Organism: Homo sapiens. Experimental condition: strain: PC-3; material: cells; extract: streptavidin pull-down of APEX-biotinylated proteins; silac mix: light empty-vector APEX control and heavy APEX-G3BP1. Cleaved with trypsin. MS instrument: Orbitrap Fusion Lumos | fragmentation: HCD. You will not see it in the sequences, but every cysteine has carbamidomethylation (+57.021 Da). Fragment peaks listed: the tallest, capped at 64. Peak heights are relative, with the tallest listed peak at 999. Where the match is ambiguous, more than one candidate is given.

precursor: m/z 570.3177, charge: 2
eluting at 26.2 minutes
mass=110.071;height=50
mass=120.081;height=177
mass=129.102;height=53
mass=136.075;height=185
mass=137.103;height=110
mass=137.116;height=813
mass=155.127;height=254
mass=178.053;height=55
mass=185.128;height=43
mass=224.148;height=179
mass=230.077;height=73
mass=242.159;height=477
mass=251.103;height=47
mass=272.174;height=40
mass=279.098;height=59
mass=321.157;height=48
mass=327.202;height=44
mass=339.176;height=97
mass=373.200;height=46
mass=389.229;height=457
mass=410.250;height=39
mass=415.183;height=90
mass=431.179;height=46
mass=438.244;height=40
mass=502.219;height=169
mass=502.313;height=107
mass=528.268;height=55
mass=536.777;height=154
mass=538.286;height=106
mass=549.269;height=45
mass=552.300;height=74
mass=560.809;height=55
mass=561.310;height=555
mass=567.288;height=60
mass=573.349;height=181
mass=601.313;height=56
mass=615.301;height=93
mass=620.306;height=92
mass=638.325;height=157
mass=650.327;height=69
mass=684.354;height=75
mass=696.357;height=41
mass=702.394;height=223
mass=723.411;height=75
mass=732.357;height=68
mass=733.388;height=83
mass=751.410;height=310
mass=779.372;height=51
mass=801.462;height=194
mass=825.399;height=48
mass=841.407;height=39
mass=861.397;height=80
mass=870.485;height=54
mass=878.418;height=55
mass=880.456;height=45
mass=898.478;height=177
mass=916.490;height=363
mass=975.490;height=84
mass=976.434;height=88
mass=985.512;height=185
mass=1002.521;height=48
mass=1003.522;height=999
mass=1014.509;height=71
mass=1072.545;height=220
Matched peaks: 155.13 (y(1)) | 242.16 (y(2)) | 389.23 (y(3)) | 502.31 (y(4)) | 573.35 (y(5)) | 702.39 (y(6)) | 801.46 (y(7)) | 916.49 (y(8)) | 1003.52 (y(9)) | 224.15 (b(2)) | 339.18 (b(3)) | 438.24 (b(4)) | 567.29 (b(5)) | 638.33 (b(6)) | 751.41 (b(7)) | 898.48 (b(8)) | 985.51 (b(9)) | 137.12 (y(1)-H2O) | 410.25 (a(4)) | 723.41 (a(7)) | 870.49 (a(8)) | 561.31 (prec-H2O^2) | 185.13 (int AI) | 415.18 (int DVEA) | 431.18 (int SDVE) | 120.08 (imm(F))
Match: K(+8)SDVEAIFSK(+8), 99%
PTMs: a heavy SILAC label on K1 and a heavy SILAC label on K10; Molecular formula: C38[13C]12H82N8[15N]4O17; Calculated monoisotopic mass: 1138.6205 Da; Mass error: +0.3 ppm; Backbone bonds with an ion: 9 of 9; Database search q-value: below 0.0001; Neutral mass: 1138.621 Da